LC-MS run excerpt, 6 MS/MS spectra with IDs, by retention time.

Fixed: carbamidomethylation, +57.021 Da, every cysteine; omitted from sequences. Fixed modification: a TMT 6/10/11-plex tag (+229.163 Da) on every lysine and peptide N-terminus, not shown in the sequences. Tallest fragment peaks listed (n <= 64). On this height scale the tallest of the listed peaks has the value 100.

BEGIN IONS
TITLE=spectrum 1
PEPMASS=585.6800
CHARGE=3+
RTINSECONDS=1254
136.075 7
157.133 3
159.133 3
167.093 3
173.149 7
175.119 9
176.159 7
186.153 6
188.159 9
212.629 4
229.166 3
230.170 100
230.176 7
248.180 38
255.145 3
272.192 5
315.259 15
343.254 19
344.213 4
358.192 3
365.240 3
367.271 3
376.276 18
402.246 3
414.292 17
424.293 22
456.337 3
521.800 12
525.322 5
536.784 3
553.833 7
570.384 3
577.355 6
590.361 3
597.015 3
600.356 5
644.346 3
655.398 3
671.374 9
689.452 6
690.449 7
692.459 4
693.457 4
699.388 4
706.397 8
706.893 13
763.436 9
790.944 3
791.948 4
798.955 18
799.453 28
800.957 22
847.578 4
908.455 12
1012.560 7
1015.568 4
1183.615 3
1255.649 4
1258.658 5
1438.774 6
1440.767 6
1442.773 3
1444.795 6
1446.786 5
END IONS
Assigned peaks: 376.276 -> y1, 367.271 -> y2++, 847.578 -> y3, 424.293 -> y3++, 525.322 -> y5++, 671.374 -> y7++, 706.893 -> y8++, 343.254 -> b1, 414.292 -> b2, 577.355 -> b3, 706.397 -> b4, 908.455 -> b6, 315.259 -> a1, 136.075 -> immonium Y, 230.170 -> whole tag
Candidate: LAYESDNKK (very high)
PTMs: only the fixed ones | Taxon: Rattus norvegicus

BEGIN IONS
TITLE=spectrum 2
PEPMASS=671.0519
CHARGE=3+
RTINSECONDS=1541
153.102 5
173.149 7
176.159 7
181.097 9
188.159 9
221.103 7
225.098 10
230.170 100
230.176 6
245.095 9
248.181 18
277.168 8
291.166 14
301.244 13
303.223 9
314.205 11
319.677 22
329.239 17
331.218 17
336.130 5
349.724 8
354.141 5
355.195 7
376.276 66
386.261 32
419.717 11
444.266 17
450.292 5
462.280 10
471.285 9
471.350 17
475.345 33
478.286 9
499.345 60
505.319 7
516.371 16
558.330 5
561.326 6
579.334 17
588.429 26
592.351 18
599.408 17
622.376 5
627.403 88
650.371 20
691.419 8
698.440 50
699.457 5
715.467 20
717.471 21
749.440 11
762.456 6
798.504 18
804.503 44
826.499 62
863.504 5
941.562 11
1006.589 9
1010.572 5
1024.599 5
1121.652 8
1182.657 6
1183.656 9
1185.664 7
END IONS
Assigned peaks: 376.276 -> y1, 475.345 -> y2, 588.429 -> y3, 717.471 -> y4, 804.503 -> y5, 941.562 -> y6, 471.285 -> y6++, 329.239 -> b1, 386.261 -> b2, 499.345 -> b3, 627.403 -> b4, 698.440 -> b5, 826.499 -> b6, 699.457 -> y4-H2O, 462.280 -> y6-H2O++, 1024.599 -> y7-CH4SO, 1121.652 -> y8-CH4SO, 1006.589 -> b8-CH4SO, 301.244 -> a1, 471.350 -> a3, 599.408 -> a4, 798.504 -> a6, 225.098 -> int. HS, 245.095 -> int. PM[+15.9949], 336.130 -> int. HSE-H2O, 354.141 -> int. HSE, 230.170 -> whole tag
Candidate: VGLQAQPM[+15.9949]HSELVK (very high)
PTMs: oxidation on M8

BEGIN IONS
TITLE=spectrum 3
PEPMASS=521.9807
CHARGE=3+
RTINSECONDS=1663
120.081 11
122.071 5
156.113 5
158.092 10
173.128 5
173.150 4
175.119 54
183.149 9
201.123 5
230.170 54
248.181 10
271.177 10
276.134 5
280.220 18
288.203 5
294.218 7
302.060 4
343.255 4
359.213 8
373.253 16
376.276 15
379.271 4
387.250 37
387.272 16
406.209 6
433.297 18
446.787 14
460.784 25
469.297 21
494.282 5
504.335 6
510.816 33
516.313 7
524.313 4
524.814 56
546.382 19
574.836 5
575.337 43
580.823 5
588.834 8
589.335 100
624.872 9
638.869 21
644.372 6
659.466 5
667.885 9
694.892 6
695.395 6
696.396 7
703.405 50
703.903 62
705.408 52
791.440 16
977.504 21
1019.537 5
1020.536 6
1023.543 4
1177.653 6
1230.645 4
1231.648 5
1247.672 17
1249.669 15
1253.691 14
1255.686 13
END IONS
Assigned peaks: 175.119 -> y1, 288.203 -> y2, 387.272 -> y3, 516.313 -> y4, 644.372 -> y5, 791.440 -> y6, 977.504 -> y8, 294.218 -> b1++, 387.250 -> b3++, 460.784 -> b4++, 524.814 -> b5++, 1177.653 -> b6, 589.335 -> b6++, 638.869 -> b7++, 158.092 -> y1-NH3, 271.177 -> y2-NH3, 580.823 -> b6-NH3++, 120.081 -> immonium F, 230.170 -> whole tag
Candidate: KGEFQEVLR (very high)
PTMs: only the fixed ones | Taxon: Rattus norvegicus

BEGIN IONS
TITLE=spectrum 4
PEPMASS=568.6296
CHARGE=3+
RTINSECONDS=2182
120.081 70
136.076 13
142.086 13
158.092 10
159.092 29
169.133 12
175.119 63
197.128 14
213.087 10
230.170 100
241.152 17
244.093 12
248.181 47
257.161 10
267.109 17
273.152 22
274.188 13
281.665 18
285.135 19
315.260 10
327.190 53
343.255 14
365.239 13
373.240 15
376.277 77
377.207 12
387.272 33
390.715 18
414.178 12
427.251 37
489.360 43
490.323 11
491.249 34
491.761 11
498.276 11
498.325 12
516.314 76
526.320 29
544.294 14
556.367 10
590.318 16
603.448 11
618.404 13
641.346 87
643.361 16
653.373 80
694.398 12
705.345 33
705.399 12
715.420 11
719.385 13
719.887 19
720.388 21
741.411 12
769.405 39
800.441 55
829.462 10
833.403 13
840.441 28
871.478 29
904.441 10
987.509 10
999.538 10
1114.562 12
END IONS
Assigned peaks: 175.119 -> y1, 274.188 -> y2, 387.272 -> y3, 516.314 -> y4, 653.373 -> y5, 327.190 -> y5++, 800.441 -> y6, 871.478 -> y7, 999.538 -> y8, 1114.562 -> y9, 377.207 -> b1, 491.249 -> b2, 590.318 -> b3, 705.345 -> b4, 833.403 -> b5, 904.441 -> b6, 158.092 -> y1-NH3, 257.161 -> y2-NH3, 491.761 -> y8-NH3++, 427.251 -> b2-CH4SO, 526.320 -> b3-CH4SO, 641.346 -> b4-CH4SO, 769.405 -> b5-CH4SO, 840.441 -> b6-CH4SO, 987.509 -> b7-CH4SO, 414.178 -> int. FHE, 120.081 -> immonium F, 230.170 -> whole tag
Candidate: M[+15.9949]NVDQAFHELVR (very high)
PTMs: oxidation on M1 | Taxon: Rattus norvegicus

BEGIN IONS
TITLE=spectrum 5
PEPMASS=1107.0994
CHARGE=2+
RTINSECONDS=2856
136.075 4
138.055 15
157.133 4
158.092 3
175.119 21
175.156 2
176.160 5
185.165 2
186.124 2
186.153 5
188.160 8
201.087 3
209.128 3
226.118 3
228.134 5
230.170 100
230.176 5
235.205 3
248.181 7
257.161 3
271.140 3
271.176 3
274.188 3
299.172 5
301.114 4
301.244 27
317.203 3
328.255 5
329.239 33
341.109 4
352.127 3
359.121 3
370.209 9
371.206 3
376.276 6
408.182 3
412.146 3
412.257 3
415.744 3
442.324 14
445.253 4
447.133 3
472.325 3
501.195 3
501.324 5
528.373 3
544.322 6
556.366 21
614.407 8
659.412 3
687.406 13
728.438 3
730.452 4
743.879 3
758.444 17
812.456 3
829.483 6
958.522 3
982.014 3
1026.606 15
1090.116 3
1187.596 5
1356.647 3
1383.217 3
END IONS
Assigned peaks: 175.119 -> y1, 274.188 -> y2, 445.253 -> y4, 544.322 -> y5, 728.438 -> y7, 1026.606 -> y10, 329.239 -> b1, 442.324 -> b2, 556.366 -> b3, 687.406 -> b4, 758.444 -> b5, 829.483 -> b6, 958.522 -> b7, 1187.596 -> b9, 158.092 -> y1-NH3, 257.161 -> y2-NH3, 371.206 -> y3-NH3, 812.456 -> b6-NH3, 301.244 -> a1, 528.373 -> a3, 659.412 -> a4, 730.452 -> a5, 201.087 -> int. AE, 228.134 -> int. LN, 271.140 -> int. VGN, 299.172 -> int. ANI, 301.114 -> int. NDA, 341.109 -> int. END-H2O, 359.121 -> int. END, 370.209 -> int. ANIA, 412.257 -> int. NIAI, 230.170 -> whole tag
Candidate: VLNMAAENDANIAIVGNVR (very high)
PTMs: only the fixed ones | Taxon: Rattus norvegicus

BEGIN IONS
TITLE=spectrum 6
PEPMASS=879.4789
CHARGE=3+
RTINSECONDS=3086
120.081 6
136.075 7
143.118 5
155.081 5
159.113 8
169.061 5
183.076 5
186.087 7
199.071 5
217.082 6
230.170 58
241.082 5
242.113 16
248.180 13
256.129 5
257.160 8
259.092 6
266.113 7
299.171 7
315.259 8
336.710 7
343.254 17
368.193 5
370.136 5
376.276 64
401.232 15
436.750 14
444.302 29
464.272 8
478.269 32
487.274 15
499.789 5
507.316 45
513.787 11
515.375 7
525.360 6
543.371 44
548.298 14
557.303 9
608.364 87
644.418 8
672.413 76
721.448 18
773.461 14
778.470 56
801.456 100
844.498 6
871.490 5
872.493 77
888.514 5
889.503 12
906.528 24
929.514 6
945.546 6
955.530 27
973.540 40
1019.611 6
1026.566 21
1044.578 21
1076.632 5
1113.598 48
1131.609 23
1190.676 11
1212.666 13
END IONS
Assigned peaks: 376.276 -> y1, 507.316 -> y2, 608.364 -> y3, 721.448 -> y4, 778.470 -> y5, 906.528 -> y6, 1019.611 -> y7, 1076.632 -> y8, 1190.676 -> y10, 343.254 -> b1, 444.302 -> b2, 543.371 -> b3, 672.413 -> b4, 801.456 -> b5, 872.493 -> b6, 973.540 -> b7, 1044.578 -> b8, 1131.609 -> b9, 888.514 -> y6-H2O, 889.503 -> y6-NH3, 525.360 -> b3-H2O, 955.530 -> b7-H2O, 1026.566 -> b8-H2O, 1113.598 -> b9-H2O, 1212.666 -> b10-H2O, 315.259 -> a1, 515.375 -> a3, 644.418 -> a4, 773.461 -> a5, 844.498 -> a6, 945.546 -> a7, 186.087 -> int. QG, 199.071 -> int. SE-H2O, 217.082 -> int. SE, 241.082 -> int. EE-H2O, 259.092 -> int. EE, 299.171 -> int. GLQ, 230.170 -> whole tag
Candidate: LTVEEATASVSEGGGLQGITMK (very high)
PTMs: only the fixed ones

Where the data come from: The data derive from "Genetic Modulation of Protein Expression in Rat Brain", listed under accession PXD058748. The sample analysed here came from Rattus norvegicus. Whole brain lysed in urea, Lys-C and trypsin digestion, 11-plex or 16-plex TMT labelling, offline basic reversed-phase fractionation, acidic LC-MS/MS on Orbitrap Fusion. Proteins were subjected to digestion with trypsin. Instrument and fragmentation method: Orbitrap Fusion, HCD.